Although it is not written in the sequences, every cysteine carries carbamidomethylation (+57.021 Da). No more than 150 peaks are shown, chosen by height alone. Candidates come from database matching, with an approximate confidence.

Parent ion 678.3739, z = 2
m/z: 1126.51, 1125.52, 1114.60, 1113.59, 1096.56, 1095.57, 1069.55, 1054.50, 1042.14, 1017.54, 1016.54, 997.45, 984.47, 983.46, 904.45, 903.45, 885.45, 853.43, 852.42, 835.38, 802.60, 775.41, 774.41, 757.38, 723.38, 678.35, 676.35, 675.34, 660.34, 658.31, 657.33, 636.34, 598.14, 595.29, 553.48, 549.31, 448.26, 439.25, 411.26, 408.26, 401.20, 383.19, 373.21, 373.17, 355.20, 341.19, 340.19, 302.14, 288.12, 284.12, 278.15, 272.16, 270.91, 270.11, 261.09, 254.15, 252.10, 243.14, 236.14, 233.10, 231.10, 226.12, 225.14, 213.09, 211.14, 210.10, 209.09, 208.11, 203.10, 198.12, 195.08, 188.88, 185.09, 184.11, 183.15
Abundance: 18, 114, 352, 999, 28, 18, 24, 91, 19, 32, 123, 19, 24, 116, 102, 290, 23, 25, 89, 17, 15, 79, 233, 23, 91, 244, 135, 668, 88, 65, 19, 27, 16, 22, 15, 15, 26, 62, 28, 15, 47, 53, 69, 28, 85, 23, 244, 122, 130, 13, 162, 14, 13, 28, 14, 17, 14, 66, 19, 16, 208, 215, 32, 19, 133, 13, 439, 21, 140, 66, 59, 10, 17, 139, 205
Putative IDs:
  NKPIEVPTASGSR (very likely)
Modifications: none
Molecular formula: C57H98N18O20
Calculated monoisotopic mass: 1354.7205 Da
Precursor error: +9.4 ppm
Cleavages seen: 5 of 12
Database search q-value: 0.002
Source protein: Prohibitin (LMXM_34_0070, E9B5P5)
Protein positions: 83-95
Species: Leishmania mexicana
Precursor neutral mass: 1354.733 Da
Residues whose order the peaks leave open: N1-K2, P7-R13
Annotated peaks: int(PI-CO) at 183.15, int(PI) at 211.14, b2-H2O at 225.14, b2-NH3 at 226.12, b2 at 243.14, int(PIE) at 340.19, int(PIE) 13C at 341.19, int(PIEV) at 439.25, y7-H2O at 657.33, y7-NH3 at 658.31, y7 at 675.34, y7 13C at 676.35, y8-NH3 at 757.38, y8 at 774.41, y8 13C at 775.41, y9-H2O at 885.45, y9 at 903.45, y9 13C at 904.45, y10 at 1016.54, y10 13C at 1017.54, y11-NH3 at 1096.56, y11 at 1113.59, y11 13C at 1114.60
Probable second peptide in the scan: TEAAMESGFREK, charge 2, m/z 678.32; its peaks: b2 at 231.10, b3 at 302.14, y5 at 636.34, y6 at 723.38, y7 at 852.42, y8 at 983.46, y9 at 1054.50

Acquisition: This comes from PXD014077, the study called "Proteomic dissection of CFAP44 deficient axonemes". Organism: Leishmania mexicana MHOM/GT/2001/U1103. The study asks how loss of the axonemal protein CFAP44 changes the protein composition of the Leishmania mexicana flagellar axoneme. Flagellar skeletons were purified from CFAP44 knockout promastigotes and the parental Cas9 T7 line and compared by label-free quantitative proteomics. Sample details: strain: MHOM/GT/2001/U1103 Cas9 T7; material: flagellar skeletons (axonemes) of promastigotes; genotype: parental (Cas9 T7); extract: detergent- and salt-insoluble flagellar skeleton fraction. The proteins had been digested by trypsin. Instrument used: Q Exactive. Fragmentation used: HCD.